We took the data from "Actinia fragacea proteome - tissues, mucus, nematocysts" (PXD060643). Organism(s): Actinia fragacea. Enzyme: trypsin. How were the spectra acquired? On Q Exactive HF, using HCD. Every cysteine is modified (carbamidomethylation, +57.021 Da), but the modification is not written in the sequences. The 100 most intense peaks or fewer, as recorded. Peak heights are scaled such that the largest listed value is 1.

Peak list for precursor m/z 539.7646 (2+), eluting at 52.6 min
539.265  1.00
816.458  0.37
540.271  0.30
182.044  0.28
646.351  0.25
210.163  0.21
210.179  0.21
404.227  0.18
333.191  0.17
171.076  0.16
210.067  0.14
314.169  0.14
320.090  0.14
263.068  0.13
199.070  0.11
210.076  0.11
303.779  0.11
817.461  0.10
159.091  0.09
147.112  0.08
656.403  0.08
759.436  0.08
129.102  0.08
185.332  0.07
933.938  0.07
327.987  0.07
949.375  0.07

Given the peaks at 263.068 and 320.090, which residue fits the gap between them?
The difference is 57.022, which corresponds to glycine (G), residue mass 57.021.

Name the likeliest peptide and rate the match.
DM(ox)GILEAWK [near certain, 99%]

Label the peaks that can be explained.
129.10 y1-H2O
147.11 y1
159.09 imm(W)
199.07 b2-CH4SO
263.07 b2
314.17 internal-LEA
320.09 b3
333.19 y2
404.23 y3
646.35 y5
759.44 y6
816.46 y7
817.46 y7 isotope

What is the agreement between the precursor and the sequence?
Calc. m/z 539.7655, error -1.7 ppm.

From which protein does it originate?
PC3-like endoprotease variant B (LOC116304938, A0A6P8ITN1, Actinia tenebrosa), residues 158 to 166.

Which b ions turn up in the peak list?
b2 and b3.